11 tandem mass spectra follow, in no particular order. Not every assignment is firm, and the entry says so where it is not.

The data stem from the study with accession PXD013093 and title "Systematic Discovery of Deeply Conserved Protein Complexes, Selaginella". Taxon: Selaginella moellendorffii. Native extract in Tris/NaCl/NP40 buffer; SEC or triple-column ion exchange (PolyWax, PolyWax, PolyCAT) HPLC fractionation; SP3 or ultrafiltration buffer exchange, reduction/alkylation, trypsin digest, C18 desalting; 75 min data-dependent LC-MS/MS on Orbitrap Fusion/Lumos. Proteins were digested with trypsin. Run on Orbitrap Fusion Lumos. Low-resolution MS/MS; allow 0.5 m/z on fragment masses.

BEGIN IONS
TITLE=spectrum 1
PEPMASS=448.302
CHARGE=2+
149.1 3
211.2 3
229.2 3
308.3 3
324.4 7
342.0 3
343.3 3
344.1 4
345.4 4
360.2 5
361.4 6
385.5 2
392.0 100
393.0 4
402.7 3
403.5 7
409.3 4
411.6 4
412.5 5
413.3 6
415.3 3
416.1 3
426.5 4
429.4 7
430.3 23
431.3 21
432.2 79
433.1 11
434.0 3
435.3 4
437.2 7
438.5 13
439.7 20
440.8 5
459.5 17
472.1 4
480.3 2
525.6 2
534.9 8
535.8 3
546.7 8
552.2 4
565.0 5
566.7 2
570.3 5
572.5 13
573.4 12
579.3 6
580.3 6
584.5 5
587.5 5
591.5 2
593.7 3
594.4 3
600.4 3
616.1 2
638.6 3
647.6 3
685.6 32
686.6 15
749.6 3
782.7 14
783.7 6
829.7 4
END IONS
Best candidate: LPLLAQLK
How sure: moderate, 65%
Ions assigned:
b(2)	211.2
b(3)	324.4
y(7)²⁺	392.0
prec-H2O²⁺	439.7
y(4)	459.5
y(5)	572.5
y(6)	685.6
y(6) M+1	686.6
b(7)	749.6
y(7)	782.7
y(7) M+1	783.7

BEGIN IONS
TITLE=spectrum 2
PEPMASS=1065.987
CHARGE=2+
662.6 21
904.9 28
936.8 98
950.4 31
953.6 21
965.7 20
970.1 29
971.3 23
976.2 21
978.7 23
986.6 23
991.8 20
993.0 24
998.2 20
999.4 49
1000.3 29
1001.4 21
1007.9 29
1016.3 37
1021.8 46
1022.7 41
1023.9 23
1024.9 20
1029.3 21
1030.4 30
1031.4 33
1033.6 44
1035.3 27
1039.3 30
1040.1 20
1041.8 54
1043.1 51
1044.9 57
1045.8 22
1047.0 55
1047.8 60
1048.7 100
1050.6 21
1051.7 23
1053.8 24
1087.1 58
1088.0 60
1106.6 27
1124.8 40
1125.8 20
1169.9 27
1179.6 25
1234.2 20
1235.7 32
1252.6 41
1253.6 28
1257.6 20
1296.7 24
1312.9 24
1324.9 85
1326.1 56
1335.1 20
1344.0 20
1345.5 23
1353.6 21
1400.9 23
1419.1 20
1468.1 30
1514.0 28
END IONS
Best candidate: SSADWANFQGYEISDEAIK
How sure: low, 50%
Ions assigned:
y(9)-NH3	1050.6
y(10)-H2O	1106.6
y(10)	1124.8
y(10) M+1	1125.8
y(11)	1252.6
y(11) M+1	1253.6

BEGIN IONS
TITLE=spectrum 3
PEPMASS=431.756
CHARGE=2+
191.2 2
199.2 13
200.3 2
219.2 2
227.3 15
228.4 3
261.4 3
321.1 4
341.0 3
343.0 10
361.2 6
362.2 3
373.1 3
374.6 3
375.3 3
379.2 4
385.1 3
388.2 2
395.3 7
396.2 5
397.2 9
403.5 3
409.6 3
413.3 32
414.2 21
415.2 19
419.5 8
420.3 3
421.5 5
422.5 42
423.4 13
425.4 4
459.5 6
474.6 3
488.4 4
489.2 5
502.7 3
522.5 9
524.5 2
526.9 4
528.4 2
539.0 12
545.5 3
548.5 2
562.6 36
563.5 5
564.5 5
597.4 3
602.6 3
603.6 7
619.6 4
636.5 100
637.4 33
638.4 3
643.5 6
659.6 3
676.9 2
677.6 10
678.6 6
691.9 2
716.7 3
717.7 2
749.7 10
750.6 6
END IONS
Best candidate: LFQVDIK
How sure: low, 40%
Competing matches: LFLGLDGK [very low, 10%]; ILFLDGGK [very low, 10%]; IFLLDGGK [very low, 5%]
Ions assigned (first sequence):
a(3)	361.2
prec-H2O²⁺	422.5
b(4)	488.4
y(6)	749.7
y(6) M+1	750.6

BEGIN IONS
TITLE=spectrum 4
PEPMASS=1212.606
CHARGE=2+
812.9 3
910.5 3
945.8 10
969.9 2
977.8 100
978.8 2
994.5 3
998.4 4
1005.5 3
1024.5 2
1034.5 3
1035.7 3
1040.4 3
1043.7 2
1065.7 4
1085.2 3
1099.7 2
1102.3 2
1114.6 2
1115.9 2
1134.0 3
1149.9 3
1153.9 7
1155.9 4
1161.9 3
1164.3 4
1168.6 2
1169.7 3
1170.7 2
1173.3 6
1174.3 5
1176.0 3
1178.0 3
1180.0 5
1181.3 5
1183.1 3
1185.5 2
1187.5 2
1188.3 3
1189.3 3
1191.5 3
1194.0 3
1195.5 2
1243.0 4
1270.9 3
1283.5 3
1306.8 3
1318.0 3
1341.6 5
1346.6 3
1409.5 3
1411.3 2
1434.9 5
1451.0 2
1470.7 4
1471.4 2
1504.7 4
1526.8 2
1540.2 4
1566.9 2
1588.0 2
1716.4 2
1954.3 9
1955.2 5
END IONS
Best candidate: no peptide assigned

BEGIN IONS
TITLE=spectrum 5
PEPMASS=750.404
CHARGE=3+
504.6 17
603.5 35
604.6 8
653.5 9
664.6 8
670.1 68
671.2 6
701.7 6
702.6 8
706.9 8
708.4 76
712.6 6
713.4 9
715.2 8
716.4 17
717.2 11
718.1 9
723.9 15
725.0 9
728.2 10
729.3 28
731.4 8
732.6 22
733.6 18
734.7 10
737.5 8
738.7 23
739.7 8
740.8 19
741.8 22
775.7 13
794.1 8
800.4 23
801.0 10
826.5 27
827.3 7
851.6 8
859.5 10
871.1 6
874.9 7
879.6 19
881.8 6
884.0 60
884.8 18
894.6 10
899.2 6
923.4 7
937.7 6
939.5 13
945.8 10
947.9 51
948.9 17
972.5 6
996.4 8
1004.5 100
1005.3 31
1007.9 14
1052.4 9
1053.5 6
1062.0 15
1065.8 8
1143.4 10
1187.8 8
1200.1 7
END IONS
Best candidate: unidentified

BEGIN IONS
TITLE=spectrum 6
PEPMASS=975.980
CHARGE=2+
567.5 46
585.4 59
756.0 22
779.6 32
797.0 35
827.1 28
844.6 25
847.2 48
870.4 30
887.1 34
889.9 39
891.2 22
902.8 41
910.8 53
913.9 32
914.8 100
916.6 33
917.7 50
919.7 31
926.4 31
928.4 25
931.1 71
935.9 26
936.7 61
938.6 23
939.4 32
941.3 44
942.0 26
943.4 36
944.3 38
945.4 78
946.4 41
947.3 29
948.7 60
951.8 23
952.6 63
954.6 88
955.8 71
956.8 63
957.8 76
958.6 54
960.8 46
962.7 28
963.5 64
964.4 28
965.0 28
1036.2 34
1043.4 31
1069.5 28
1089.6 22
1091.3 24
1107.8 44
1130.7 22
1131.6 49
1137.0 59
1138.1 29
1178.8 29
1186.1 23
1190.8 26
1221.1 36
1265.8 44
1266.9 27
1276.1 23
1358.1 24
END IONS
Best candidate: AVEVTGESAEPFAQQLM(ox)K
How sure: low, 45%
Ions assigned:
b(9)	844.6
y(16)²⁺	891.2
y(9)-H2O	1089.6
y(9)	1107.8
y(10)	1178.8
y(11)	1265.8
y(11) M+1	1266.9

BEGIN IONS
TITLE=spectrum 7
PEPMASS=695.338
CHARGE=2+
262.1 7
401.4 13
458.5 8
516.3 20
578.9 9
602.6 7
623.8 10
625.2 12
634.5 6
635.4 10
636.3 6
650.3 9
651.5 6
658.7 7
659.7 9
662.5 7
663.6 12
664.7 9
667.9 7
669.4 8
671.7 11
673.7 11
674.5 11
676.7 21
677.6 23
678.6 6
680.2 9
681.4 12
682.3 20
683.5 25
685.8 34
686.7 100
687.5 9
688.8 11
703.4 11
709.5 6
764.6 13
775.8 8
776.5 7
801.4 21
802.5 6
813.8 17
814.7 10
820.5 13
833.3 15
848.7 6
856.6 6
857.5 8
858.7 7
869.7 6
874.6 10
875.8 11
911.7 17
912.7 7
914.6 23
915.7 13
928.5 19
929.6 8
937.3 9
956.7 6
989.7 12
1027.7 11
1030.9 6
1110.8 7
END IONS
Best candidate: not identified

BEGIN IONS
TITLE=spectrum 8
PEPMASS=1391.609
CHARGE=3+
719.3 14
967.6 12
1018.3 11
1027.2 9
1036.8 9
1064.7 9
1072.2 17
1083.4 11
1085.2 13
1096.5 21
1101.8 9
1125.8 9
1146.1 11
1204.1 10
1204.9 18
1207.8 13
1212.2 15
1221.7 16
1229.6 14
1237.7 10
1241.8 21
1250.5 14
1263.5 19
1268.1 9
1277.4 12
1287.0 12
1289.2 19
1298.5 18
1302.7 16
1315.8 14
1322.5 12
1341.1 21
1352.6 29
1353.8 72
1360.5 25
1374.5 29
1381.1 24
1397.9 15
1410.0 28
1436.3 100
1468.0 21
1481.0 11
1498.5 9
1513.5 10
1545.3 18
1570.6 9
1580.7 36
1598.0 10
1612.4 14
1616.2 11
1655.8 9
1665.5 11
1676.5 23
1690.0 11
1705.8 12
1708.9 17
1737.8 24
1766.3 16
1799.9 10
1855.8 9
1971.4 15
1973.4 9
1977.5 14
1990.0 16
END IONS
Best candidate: no reliable match

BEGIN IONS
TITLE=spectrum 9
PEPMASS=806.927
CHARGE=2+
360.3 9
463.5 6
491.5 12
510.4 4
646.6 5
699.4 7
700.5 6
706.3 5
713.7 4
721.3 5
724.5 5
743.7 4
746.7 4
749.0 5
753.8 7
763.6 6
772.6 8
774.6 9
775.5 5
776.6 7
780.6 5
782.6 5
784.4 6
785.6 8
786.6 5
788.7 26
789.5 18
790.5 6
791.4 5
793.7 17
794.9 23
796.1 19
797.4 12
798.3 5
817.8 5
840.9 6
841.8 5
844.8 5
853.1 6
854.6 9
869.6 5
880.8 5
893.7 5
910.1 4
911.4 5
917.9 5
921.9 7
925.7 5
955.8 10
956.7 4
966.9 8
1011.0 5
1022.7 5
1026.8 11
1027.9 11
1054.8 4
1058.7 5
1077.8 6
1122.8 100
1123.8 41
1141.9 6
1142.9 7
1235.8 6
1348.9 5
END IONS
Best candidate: YTLLPYYYTLFR
How sure: very low, 30%
Ions assigned:
b(3)-H2O	360.3
a(4)	463.5
b(4)	491.5
y(5)	699.4
b(8)	1077.8
y(8)	1122.8
y(8) M+1	1123.8
y(9)	1235.8
y(10)	1348.9

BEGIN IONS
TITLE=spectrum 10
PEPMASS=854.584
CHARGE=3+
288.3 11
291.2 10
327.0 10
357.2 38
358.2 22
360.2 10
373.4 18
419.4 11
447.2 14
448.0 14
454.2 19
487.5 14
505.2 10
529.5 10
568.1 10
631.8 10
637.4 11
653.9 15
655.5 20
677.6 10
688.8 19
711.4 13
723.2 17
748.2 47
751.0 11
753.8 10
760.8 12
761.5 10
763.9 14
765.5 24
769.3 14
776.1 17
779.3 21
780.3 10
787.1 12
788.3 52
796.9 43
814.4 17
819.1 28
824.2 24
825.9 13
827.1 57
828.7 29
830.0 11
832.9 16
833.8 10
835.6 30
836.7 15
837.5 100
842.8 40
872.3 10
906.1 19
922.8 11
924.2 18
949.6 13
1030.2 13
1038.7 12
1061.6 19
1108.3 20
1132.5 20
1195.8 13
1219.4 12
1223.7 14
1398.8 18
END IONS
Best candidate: unassigned

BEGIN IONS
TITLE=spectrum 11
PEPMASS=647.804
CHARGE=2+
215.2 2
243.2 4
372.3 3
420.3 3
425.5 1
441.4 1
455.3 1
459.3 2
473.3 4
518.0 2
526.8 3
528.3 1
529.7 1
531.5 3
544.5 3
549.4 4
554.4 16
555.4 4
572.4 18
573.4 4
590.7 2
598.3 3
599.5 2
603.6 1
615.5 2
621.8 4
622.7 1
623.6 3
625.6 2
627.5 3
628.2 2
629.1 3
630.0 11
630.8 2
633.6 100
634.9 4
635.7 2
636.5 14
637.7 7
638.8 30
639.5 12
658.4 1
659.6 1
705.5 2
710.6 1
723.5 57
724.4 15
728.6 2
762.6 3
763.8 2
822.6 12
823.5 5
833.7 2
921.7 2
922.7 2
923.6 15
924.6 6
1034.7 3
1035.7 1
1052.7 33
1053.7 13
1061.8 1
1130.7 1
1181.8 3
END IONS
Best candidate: LEEASQMEMVK
How sure: very low, 25%
Ions assigned:
b(2)	243.2
b(3)	372.3
prec-H2O²⁺	638.8
y(8)	923.6
y(8) M+1	924.6
y(9)-H2O	1034.7
y(9)-H2O M+1	1035.7
y(9)	1052.7
y(9) M+1	1053.7
y(10)	1181.8